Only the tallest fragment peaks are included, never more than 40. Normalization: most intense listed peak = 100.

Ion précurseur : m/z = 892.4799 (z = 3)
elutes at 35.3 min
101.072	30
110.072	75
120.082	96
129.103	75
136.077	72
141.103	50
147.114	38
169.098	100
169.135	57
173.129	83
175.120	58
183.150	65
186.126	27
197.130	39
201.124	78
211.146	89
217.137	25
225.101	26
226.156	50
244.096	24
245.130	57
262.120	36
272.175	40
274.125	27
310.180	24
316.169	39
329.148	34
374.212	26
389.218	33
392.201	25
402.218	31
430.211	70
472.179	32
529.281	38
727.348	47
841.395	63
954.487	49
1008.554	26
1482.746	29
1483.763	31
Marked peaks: 147.11 y1, 389.22 y4, 727.35 y8, 841.40 y9, 954.49 y10, 1482.75 y15, 201.12 b2, 129.10 y1-H2O, 173.13 a2, 316.17 internal PAF, 329.15 internal NDV, 430.21 internal PAFN, 529.28 internal PAFNV, 110.07 imm H, 120.08 imm F
Likeliest peptide: SLAGNNDVILPVPAFNVINGGSHAGNK
Posterior probability: 90%
Modified residues: none
Chemical formula: C117H187N35O37
Matched intensity: 44%
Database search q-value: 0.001
From protein: Enolase (CSKR_100503, A0A8T1M165)
Residues: 135-161
Taxon: Clonorchis sinensis
Neutral mass: 2674.418 Da
Stretches of unproven order: S1-L2, A3-V12, P13-V17, G20-H23, A24-N26

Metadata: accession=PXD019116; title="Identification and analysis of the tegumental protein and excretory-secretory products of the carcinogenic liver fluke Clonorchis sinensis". Species listed for the study: Rattus norvegicus and Clonorchis sinensis. The sample: time: adult stage. Protease for the digest: trypsin. The instrument was LTQ Orbitrap Elite.